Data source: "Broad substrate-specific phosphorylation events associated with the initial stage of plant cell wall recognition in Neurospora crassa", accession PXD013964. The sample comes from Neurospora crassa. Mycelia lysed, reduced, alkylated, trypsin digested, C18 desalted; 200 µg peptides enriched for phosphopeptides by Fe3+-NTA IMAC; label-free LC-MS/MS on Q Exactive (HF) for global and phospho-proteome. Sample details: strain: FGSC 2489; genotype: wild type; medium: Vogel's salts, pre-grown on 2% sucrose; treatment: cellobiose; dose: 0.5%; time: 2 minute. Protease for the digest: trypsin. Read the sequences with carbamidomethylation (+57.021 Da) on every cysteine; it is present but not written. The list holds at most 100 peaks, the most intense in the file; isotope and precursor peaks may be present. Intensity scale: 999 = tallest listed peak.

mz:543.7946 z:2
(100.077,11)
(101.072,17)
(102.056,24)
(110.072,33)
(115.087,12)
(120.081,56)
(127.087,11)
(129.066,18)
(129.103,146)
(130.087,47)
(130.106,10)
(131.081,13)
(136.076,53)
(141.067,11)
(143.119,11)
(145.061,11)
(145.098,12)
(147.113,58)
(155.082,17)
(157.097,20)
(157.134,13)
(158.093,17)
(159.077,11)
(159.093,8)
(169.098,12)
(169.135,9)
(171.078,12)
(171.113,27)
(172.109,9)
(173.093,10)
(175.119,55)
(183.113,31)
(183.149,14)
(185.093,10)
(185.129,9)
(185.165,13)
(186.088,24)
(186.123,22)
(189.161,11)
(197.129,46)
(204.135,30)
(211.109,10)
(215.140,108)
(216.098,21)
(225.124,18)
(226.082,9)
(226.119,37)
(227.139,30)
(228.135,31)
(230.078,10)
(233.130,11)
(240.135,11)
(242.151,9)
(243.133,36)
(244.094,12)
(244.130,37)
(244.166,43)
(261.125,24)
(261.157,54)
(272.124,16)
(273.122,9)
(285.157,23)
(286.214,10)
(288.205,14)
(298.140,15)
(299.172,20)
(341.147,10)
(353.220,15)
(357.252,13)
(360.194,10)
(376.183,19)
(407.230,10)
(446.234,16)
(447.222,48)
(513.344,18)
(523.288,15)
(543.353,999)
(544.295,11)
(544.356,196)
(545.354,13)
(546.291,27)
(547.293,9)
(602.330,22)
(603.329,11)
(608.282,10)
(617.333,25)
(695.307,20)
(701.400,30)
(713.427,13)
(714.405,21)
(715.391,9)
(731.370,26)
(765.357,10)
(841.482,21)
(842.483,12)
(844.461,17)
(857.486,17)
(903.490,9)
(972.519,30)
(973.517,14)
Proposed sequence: ELLNAVADNK [99%]
Mods: none
Formula: C46H79N13O17
Monoisotopic mass: 1085.5717 Da
Intensity explained: 23%
Bonds covered: 8 of 9
Species: Neurospora crassa
Neutral mass: 1085.575 Da
Peak identities: 102.06 = a1; 129.10 = y1-H2O; 130.09 = y1-NH3; 130.11 = y1-H2O iso1; 147.11 = y1; 215.14 = a2; 225.12 = b2-H2O; 242.15 = int(AVA); 243.13 = b2; 244.13 = y2-NH3; 261.16 = y2; 285.16 = int(NAV); 299.17 = int(LNA); 376.18 = y3; 447.22 = y4; 523.29 = b5-H2O; 546.29 = y5; 547.29 = y5 iso1; 617.33 = y6; 731.37 = y7; 844.46 = y8